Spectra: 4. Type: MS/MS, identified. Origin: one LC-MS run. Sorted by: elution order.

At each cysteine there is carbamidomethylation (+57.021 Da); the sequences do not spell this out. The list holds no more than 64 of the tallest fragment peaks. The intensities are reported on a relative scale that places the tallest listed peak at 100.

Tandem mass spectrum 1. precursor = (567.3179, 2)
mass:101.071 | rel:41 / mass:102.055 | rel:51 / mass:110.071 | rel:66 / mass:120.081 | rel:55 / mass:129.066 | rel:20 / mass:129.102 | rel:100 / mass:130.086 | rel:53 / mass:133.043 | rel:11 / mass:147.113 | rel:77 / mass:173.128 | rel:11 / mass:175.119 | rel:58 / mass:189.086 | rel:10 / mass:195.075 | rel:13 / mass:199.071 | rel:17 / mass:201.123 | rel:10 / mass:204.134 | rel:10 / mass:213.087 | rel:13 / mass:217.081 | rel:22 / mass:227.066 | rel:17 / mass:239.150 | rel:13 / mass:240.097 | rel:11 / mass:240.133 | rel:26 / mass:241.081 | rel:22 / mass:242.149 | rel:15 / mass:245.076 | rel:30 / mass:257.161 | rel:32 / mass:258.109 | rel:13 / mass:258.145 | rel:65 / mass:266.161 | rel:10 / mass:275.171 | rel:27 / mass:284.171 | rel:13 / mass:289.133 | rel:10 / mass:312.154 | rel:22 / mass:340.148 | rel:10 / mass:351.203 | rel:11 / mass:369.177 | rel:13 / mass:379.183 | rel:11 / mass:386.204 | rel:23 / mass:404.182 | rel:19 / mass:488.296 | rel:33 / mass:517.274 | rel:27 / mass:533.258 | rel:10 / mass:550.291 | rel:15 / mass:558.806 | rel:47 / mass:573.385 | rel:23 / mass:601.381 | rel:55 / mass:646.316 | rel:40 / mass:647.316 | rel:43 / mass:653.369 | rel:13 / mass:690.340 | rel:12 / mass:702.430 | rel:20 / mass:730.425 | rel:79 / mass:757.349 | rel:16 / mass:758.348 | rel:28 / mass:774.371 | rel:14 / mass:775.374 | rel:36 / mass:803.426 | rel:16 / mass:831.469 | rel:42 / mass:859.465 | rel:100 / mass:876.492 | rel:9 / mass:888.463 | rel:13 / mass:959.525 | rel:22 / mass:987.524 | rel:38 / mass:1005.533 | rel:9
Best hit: RAFLIEEQK, probability 0.99
Error: -2.5 ppm
Share of listed intensity explained: 55%
Organism: Homo sapiens
Ions assigned:
mass:101.071 | rel:41 | assignment:imm. Q / mass:102.055 | rel:51 | assignment:imm. E / mass:110.071 | rel:66 | assignment:unknown / mass:120.081 | rel:55 | assignment:imm. F / mass:129.066 | rel:20 | assignment:unknown / mass:129.102 | rel:100 | assignment:y1-H2O / mass:130.086 | rel:53 | assignment:y1-NH3 / mass:133.043 | rel:11 | assignment:unknown / mass:147.113 | rel:77 | assignment:y1 / mass:173.128 | rel:11 | assignment:unknown / mass:175.119 | rel:58 | assignment:unknown / mass:189.086 | rel:10 | assignment:unknown / mass:195.075 | rel:13 | assignment:unknown / mass:199.071 | rel:17 | assignment:unknown / mass:201.123 | rel:10 | assignment:unknown / mass:204.134 | rel:10 | assignment:unknown / mass:213.087 | rel:13 | assignment:unknown / mass:217.081 | rel:22 | assignment:unknown / mass:227.066 | rel:17 | assignment:unknown / mass:239.150 | rel:13 | assignment:unknown / mass:240.097 | rel:11 | assignment:unknown / mass:240.133 | rel:26 | assignment:unknown / mass:241.081 | rel:22 | assignment:unknown / mass:242.149 | rel:15 | assignment:unknown / mass:245.076 | rel:30 | assignment:unknown / mass:257.161 | rel:32 | assignment:y2-H2O / mass:258.109 | rel:13 | assignment:unknown / mass:258.145 | rel:65 | assignment:y2-NH3 / mass:266.161 | rel:10 | assignment:unknown / mass:275.171 | rel:27 | assignment:y2 / mass:284.171 | rel:13 | assignment:unknown / mass:289.133 | rel:10 | assignment:unknown / mass:312.154 | rel:22 | assignment:unknown / mass:340.148 | rel:10 | assignment:unknown / mass:351.203 | rel:11 | assignment:unknown / mass:369.177 | rel:13 | assignment:unknown / mass:379.183 | rel:11 | assignment:unknown / mass:386.204 | rel:23 | assignment:y3-H2O / mass:404.182 | rel:19 | assignment:unknown / mass:488.296 | rel:33 | assignment:b4 / mass:517.274 | rel:27 | assignment:unknown / mass:533.258 | rel:10 | assignment:y4 / mass:550.291 | rel:15 | assignment:unknown / mass:558.806 | rel:47 | assignment:parent-NH3++ / mass:573.385 | rel:23 | assignment:a5 / mass:601.381 | rel:55 | assignment:b5 / mass:646.316 | rel:40 | assignment:unknown / mass:647.316 | rel:43 | assignment:unknown / mass:653.369 | rel:13 | assignment:unknown / mass:690.340 | rel:12 | assignment:unknown / mass:702.430 | rel:20 | assignment:a6 / mass:730.425 | rel:79 | assignment:b6 / mass:757.349 | rel:16 | assignment:unknown / mass:758.348 | rel:28 | assignment:unknown / mass:774.371 | rel:14 | assignment:unknown / mass:775.374 | rel:36 | assignment:unknown / mass:803.426 | rel:16 | assignment:unknown / mass:831.469 | rel:42 | assignment:a7 / mass:859.465 | rel:100 | assignment:b7 / mass:876.492 | rel:9 | assignment:unknown / mass:888.463 | rel:13 | assignment:unknown / mass:959.525 | rel:22 | assignment:y8-H2O / mass:987.524 | rel:38 | assignment:b8 / mass:1005.533 | rel:9 | assignment:unknown

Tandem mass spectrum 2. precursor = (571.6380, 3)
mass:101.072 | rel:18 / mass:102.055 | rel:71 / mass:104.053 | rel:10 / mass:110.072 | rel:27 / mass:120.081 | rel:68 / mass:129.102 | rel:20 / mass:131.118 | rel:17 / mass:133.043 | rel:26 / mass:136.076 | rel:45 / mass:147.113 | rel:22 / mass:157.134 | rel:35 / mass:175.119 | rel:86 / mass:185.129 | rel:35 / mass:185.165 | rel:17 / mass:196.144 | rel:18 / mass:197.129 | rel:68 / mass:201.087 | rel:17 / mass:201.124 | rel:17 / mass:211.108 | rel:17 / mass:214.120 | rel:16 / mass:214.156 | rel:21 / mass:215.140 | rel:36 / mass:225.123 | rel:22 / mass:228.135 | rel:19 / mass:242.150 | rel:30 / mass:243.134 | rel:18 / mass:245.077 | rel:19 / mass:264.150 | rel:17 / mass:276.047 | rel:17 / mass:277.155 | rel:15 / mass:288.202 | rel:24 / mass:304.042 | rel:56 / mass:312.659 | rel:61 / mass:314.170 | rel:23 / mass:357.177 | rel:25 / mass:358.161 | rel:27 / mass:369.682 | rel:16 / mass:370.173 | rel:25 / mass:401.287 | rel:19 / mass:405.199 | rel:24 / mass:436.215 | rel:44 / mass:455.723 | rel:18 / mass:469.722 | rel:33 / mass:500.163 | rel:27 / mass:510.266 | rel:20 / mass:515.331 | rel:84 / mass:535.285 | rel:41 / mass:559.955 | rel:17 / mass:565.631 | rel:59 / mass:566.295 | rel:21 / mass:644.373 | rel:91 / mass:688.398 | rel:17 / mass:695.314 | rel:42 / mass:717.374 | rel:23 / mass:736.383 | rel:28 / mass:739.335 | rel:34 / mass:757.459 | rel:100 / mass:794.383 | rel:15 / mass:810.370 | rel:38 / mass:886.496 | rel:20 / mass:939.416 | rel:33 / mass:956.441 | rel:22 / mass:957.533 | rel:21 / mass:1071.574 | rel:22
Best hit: QLERDNAELENLIR, probability 0.99
Error: +4.0 ppm
Share of listed intensity explained: 58%
Ions assigned:
mass:101.072 | rel:18 | assignment:a1 / mass:102.055 | rel:71 | assignment:imm. E / mass:104.053 | rel:10 | assignment:unknown / mass:110.072 | rel:27 | assignment:unknown / mass:120.081 | rel:68 | assignment:unknown / mass:129.102 | rel:20 | assignment:unknown / mass:131.118 | rel:17 | assignment:unknown / mass:133.043 | rel:26 | assignment:unknown / mass:136.076 | rel:45 | assignment:unknown / mass:147.113 | rel:22 | assignment:unknown / mass:157.134 | rel:35 | assignment:unknown / mass:175.119 | rel:86 | assignment:y1 / mass:185.129 | rel:35 | assignment:unknown / mass:185.165 | rel:17 | assignment:unknown / mass:196.144 | rel:18 | assignment:unknown / mass:197.129 | rel:68 | assignment:unknown / mass:201.087 | rel:17 | assignment:internal-AE / mass:201.124 | rel:17 | assignment:unknown / mass:211.108 | rel:17 | assignment:unknown / mass:214.120 | rel:16 | assignment:unknown / mass:214.156 | rel:21 | assignment:a2 / mass:215.140 | rel:36 | assignment:internal-LE-CO / mass:225.123 | rel:22 | assignment:b2-NH3 / mass:228.135 | rel:19 | assignment:internal-NL / mass:242.150 | rel:30 | assignment:b2 / mass:243.134 | rel:18 | assignment:internal-LE / mass:245.077 | rel:19 | assignment:unknown / mass:264.150 | rel:17 | assignment:b4++ / mass:276.047 | rel:17 | assignment:unknown / mass:277.155 | rel:15 | assignment:unknown / mass:288.202 | rel:24 | assignment:y2 / mass:304.042 | rel:56 | assignment:unknown / mass:312.659 | rel:61 | assignment:b5-H2O++ / mass:314.170 | rel:23 | assignment:internal-AEL / mass:357.177 | rel:25 | assignment:internal-LEN / mass:358.161 | rel:27 | assignment:unknown / mass:369.682 | rel:16 | assignment:b6-H2O++ / mass:370.173 | rel:25 | assignment:b6-NH3++ / mass:401.287 | rel:19 | assignment:y3 / mass:405.199 | rel:24 | assignment:b7-H2O++ / mass:436.215 | rel:44 | assignment:unknown / mass:455.723 | rel:18 | assignment:unknown / mass:469.722 | rel:33 | assignment:b8-H2O++ / mass:500.163 | rel:27 | assignment:unknown / mass:510.266 | rel:20 | assignment:b4-NH3 / mass:515.331 | rel:84 | assignment:y4 / mass:535.285 | rel:41 | assignment:unknown / mass:559.955 | rel:17 | assignment:unknown / mass:565.631 | rel:59 | assignment:parent-H2O+++ / mass:566.295 | rel:21 | assignment:unknown / mass:644.373 | rel:91 | assignment:y5 / mass:688.398 | rel:17 | assignment:unknown / mass:695.314 | rel:42 | assignment:unknown / mass:717.374 | rel:23 | assignment:unknown / mass:736.383 | rel:28 | assignment:y12++ / mass:739.335 | rel:34 | assignment:b6-NH3 / mass:757.459 | rel:100 | assignment:y6 / mass:794.383 | rel:15 | assignment:unknown / mass:810.370 | rel:38 | assignment:b7-NH3 / mass:886.496 | rel:20 | assignment:y7 / mass:939.416 | rel:33 | assignment:b8-NH3 / mass:956.441 | rel:22 | assignment:b8 / mass:957.533 | rel:21 | assignment:y8 / mass:1071.574 | rel:22 | assignment:y9

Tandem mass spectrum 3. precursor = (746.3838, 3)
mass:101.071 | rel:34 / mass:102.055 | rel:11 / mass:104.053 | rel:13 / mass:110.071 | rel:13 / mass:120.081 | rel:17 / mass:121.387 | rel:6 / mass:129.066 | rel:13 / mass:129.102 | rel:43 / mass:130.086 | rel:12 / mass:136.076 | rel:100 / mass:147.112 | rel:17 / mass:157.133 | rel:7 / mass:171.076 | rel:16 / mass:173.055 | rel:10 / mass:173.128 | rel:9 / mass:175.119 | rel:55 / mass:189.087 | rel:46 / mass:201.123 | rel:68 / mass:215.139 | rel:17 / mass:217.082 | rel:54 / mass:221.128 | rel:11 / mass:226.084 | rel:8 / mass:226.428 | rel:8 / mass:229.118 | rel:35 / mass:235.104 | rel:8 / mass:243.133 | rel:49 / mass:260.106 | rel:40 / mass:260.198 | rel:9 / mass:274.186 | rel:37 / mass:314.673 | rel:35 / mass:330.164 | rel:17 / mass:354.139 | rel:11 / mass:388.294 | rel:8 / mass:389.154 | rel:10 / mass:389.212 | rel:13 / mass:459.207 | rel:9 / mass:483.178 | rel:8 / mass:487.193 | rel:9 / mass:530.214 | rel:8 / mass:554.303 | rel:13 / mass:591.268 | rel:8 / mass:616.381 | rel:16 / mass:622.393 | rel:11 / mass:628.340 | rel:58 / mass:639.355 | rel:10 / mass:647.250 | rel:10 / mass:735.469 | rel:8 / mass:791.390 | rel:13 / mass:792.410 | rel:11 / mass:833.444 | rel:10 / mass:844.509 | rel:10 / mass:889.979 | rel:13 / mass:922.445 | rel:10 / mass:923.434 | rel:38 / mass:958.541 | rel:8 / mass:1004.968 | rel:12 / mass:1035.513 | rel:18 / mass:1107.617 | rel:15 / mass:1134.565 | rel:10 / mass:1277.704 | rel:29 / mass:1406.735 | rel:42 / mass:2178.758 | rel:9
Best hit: TDLEMQIEGLNEELAYLKK, probability 0.99
Error: -0.1 ppm
Share of listed intensity explained: 39%
Organism: Homo sapiens
Ions assigned:
mass:101.071 | rel:34 | assignment:imm. Q / mass:102.055 | rel:11 | assignment:imm. E / mass:104.053 | rel:13 | assignment:imm. M / mass:110.071 | rel:13 | assignment:unknown / mass:120.081 | rel:17 | assignment:unknown / mass:121.387 | rel:6 | assignment:unknown / mass:129.066 | rel:13 | assignment:unknown / mass:129.102 | rel:43 | assignment:y1-H2O / mass:130.086 | rel:12 | assignment:y1-NH3 / mass:136.076 | rel:100 | assignment:imm. Y / mass:147.112 | rel:17 | assignment:y1 / mass:157.133 | rel:7 | assignment:unknown / mass:171.076 | rel:16 | assignment:unknown / mass:173.055 | rel:10 | assignment:unknown / mass:173.128 | rel:9 | assignment:unknown / mass:175.119 | rel:55 | assignment:unknown / mass:189.087 | rel:46 | assignment:a2 / mass:201.123 | rel:68 | assignment:unknown / mass:215.139 | rel:17 | assignment:unknown / mass:217.082 | rel:54 | assignment:b2 / mass:221.128 | rel:11 | assignment:unknown / mass:226.084 | rel:8 | assignment:unknown / mass:226.428 | rel:8 | assignment:unknown / mass:229.118 | rel:35 | assignment:unknown / mass:235.104 | rel:8 | assignment:unknown / mass:243.133 | rel:49 | assignment:unknown / mass:260.106 | rel:40 | assignment:unknown / mass:260.198 | rel:9 | assignment:unknown / mass:274.186 | rel:37 | assignment:unknown / mass:314.673 | rel:35 | assignment:unknown / mass:330.164 | rel:17 | assignment:b3 / mass:354.139 | rel:11 | assignment:unknown / mass:388.294 | rel:8 | assignment:y3 / mass:389.154 | rel:10 | assignment:unknown / mass:389.212 | rel:13 | assignment:unknown / mass:459.207 | rel:9 | assignment:b4 / mass:483.178 | rel:8 | assignment:unknown / mass:487.193 | rel:9 | assignment:unknown / mass:530.214 | rel:8 | assignment:unknown / mass:554.303 | rel:13 | assignment:y9++ / mass:591.268 | rel:8 | assignment:unknown / mass:616.381 | rel:16 | assignment:unknown / mass:622.393 | rel:11 | assignment:y5 / mass:628.340 | rel:58 | assignment:unknown / mass:639.355 | rel:10 | assignment:y11++ / mass:647.250 | rel:10 | assignment:unknown / mass:735.469 | rel:8 | assignment:y6 / mass:791.390 | rel:13 | assignment:unknown / mass:792.410 | rel:11 | assignment:unknown / mass:833.444 | rel:10 | assignment:unknown / mass:844.509 | rel:10 | assignment:unknown / mass:889.979 | rel:13 | assignment:y15++ / mass:922.445 | rel:10 | assignment:unknown / mass:923.434 | rel:38 | assignment:unknown / mass:958.541 | rel:8 | assignment:unknown / mass:1004.968 | rel:12 | assignment:unknown / mass:1035.513 | rel:18 | assignment:unknown / mass:1107.617 | rel:15 | assignment:y9 / mass:1134.565 | rel:10 | assignment:unknown / mass:1277.704 | rel:29 | assignment:y11 / mass:1406.735 | rel:42 | assignment:y12 / mass:2178.758 | rel:9 | assignment:unknown

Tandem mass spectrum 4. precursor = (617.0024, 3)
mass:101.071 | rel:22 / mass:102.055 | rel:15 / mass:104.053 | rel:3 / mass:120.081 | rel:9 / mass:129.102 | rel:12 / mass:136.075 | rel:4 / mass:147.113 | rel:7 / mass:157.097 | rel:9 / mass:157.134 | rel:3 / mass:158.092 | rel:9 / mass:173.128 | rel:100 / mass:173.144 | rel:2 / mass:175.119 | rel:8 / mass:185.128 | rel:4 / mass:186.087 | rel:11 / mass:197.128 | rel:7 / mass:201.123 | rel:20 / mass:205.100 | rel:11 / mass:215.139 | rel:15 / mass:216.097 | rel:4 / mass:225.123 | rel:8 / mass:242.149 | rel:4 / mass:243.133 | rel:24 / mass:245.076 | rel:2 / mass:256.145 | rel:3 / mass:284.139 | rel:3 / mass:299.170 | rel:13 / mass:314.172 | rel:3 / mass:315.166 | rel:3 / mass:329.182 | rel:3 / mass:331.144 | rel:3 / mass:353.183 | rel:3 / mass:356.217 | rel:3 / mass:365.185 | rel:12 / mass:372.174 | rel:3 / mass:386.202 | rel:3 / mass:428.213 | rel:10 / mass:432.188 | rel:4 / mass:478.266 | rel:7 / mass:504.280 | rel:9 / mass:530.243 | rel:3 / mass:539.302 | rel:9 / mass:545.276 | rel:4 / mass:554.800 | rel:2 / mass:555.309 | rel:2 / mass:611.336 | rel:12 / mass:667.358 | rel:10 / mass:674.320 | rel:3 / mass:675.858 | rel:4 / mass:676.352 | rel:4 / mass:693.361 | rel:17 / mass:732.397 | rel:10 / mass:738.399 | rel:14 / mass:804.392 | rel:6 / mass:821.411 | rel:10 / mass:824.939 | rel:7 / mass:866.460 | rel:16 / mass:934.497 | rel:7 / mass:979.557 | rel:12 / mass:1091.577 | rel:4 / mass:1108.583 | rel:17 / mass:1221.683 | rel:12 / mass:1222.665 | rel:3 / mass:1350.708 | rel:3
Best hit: TVNALEIELQAQHNLR, probability 0.99
Error: +0.0 ppm
Share of listed intensity explained: 67%
Ions assigned:
mass:101.071 | rel:22 | assignment:imm. Q / mass:102.055 | rel:15 | assignment:imm. E / mass:104.053 | rel:3 | assignment:unknown / mass:120.081 | rel:9 | assignment:unknown / mass:129.102 | rel:12 | assignment:unknown / mass:136.075 | rel:4 | assignment:unknown / mass:147.113 | rel:7 | assignment:unknown / mass:157.097 | rel:9 | assignment:unknown / mass:157.134 | rel:3 | assignment:internal-AL-CO / mass:158.092 | rel:9 | assignment:y1-NH3 / mass:173.128 | rel:100 | assignment:a2 / mass:173.144 | rel:2 | assignment:unknown / mass:175.119 | rel:8 | assignment:y1 / mass:185.128 | rel:4 | assignment:internal-AL / mass:186.087 | rel:11 | assignment:internal-NA / mass:197.128 | rel:7 | assignment:unknown / mass:201.123 | rel:20 | assignment:b2 / mass:205.100 | rel:11 | assignment:unknown / mass:215.139 | rel:15 | assignment:internal-LE-CO / mass:216.097 | rel:4 | assignment:unknown / mass:225.123 | rel:8 | assignment:internal-LE-H2O / mass:242.149 | rel:4 | assignment:internal-LQ / mass:243.133 | rel:24 | assignment:internal-LE / mass:245.076 | rel:2 | assignment:unknown / mass:256.145 | rel:3 | assignment:unknown / mass:284.139 | rel:3 | assignment:unknown / mass:299.170 | rel:13 | assignment:internal-NAL / mass:314.172 | rel:3 | assignment:internal-ALE / mass:315.166 | rel:3 | assignment:b3 / mass:329.182 | rel:3 | assignment:unknown / mass:331.144 | rel:3 | assignment:unknown / mass:353.183 | rel:3 | assignment:unknown / mass:356.217 | rel:3 | assignment:internal-LEI / mass:365.185 | rel:12 | assignment:unknown / mass:372.174 | rel:3 | assignment:internal-EIE / mass:386.202 | rel:3 | assignment:b4 / mass:428.213 | rel:10 | assignment:internal-NALE / mass:432.188 | rel:4 | assignment:unknown / mass:478.266 | rel:7 | assignment:unknown / mass:504.280 | rel:9 | assignment:unknown / mass:530.243 | rel:3 | assignment:unknown / mass:539.302 | rel:9 | assignment:y4 / mass:545.276 | rel:4 | assignment:unknown / mass:554.800 | rel:2 | assignment:y9++ / mass:555.309 | rel:2 | assignment:unknown / mass:611.336 | rel:12 | assignment:y10++ / mass:667.358 | rel:10 | assignment:y5 / mass:674.320 | rel:3 | assignment:unknown / mass:675.858 | rel:4 | assignment:y11++ / mass:676.352 | rel:4 | assignment:unknown / mass:693.361 | rel:17 | assignment:unknown / mass:732.397 | rel:10 | assignment:y12++ / mass:738.399 | rel:14 | assignment:y6 / mass:804.392 | rel:6 | assignment:unknown / mass:821.411 | rel:10 | assignment:unknown / mass:824.939 | rel:7 | assignment:y14++ / mass:866.460 | rel:16 | assignment:y7 / mass:934.497 | rel:7 | assignment:unknown / mass:979.557 | rel:12 | assignment:unknown / mass:1091.577 | rel:4 | assignment:unknown / mass:1108.583 | rel:17 | assignment:y9 / mass:1221.683 | rel:12 | assignment:y10 / mass:1222.665 | rel:3 | assignment:unknown / mass:1350.708 | rel:3 | assignment:y11

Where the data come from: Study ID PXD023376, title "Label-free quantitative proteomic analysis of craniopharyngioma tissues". The sample was prepared from Homo sapiens. Sample details: material: tumor tissue; clinical group: adamantinomatous craniopharyngioma. The digesting enzyme was trypsin. These are HCD spectra acquired on Q Exactive Plus.